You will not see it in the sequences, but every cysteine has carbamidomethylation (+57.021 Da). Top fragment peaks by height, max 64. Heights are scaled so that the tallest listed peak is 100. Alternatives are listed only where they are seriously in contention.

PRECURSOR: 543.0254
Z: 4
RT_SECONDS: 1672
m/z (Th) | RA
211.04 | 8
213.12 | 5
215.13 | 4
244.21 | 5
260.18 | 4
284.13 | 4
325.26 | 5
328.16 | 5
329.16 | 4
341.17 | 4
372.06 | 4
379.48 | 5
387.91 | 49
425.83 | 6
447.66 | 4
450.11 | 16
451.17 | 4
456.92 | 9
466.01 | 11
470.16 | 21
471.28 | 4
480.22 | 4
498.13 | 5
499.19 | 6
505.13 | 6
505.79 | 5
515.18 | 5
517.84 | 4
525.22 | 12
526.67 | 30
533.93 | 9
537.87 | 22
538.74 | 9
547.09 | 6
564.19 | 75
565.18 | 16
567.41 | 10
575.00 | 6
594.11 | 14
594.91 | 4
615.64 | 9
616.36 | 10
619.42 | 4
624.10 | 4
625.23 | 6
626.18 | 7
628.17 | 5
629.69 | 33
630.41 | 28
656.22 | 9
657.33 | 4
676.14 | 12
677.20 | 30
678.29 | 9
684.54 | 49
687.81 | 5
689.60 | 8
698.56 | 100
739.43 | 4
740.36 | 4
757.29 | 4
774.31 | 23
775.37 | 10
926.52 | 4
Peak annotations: 450.11 is y4; 564.19 is y5; 677.20 is y6; 774.31 is y7; 387.91 is y7++; 567.41 is y15+++; 470.16 is b4; 656.22 is b6; 537.87 is b9++; 594.11 is b10++; 629.69 is b11++; 698.56 is b12++; 466.01 is b12+++; 451.17 is y4 isotope; 471.28 is b4 isotope; 565.18 is y5 isotope; 657.33 is b6 isotope; 678.29 is y6 isotope; 775.37 is y7 isotope
Candidate: RTPDGEFRDIAHPINSSTR, 99%
Molecular formula: C91H145N31O31
Precursor mass error: +0.1 ppm
Intensity explained: 57%
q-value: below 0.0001
Order not fixed by the main ion series: R1-D4, G5-E6, F7-D9, S16-R19

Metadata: The sample material stems from Bacillus subtilis subsp. subtilis NCIB 3610 = ATCC 6051 = DSM 10. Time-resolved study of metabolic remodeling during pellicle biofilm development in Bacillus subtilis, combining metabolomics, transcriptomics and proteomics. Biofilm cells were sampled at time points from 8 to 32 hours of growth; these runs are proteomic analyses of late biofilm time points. Experimental condition: strain: NCIB 3610; material: pellicle biofilm cells; time: 28 h. Enzyme: trypsin. Peptide fragmentation: HCD. MS2 resolution: low (0.5 m/z tolerance).